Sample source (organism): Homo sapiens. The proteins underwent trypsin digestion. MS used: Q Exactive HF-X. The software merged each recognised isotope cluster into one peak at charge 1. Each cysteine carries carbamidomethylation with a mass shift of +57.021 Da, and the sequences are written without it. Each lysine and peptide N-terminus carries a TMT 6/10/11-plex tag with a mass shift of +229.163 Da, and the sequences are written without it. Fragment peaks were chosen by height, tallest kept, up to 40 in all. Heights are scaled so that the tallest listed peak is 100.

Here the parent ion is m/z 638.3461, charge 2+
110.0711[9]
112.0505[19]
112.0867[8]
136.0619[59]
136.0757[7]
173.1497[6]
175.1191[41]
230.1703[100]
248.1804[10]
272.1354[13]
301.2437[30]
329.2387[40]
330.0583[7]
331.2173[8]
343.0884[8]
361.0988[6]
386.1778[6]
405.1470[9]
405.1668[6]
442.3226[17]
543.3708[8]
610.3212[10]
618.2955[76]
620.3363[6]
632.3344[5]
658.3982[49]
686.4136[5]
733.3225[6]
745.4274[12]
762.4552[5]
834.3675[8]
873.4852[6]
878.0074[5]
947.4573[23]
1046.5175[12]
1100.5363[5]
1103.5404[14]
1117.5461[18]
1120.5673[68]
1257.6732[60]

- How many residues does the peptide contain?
  Number of residues: 9.

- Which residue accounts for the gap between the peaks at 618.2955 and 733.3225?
  For a gap of 115.0270, the match is aspartate (D), with residue mass 115.0269.

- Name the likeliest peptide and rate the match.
  VLTDSQNNR
Reliability: 0.99

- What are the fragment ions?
  * 112.09 = imm(R-17)
* 175.12 = y1
* 230.17 = cleaved tag
* 272.14 = y2-17
* 301.24 = a1
* 329.24 = b1
* 386.18 = y3-17
* 442.32 = b2
* 543.37 = b3
* 618.30 = y5
* 658.40 = b4
* 733.32 = y6
* 745.43 = b5
* 834.37 = y7
* 873.49 = b6
* 947.46 = y8

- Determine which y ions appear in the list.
  y1, y5, y6, y7 and y8.

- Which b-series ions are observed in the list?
  b1, b2, b3, b4, b5 and b6.

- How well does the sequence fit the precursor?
  Error -0.4 ppm vs. calculated m/z 638.3464.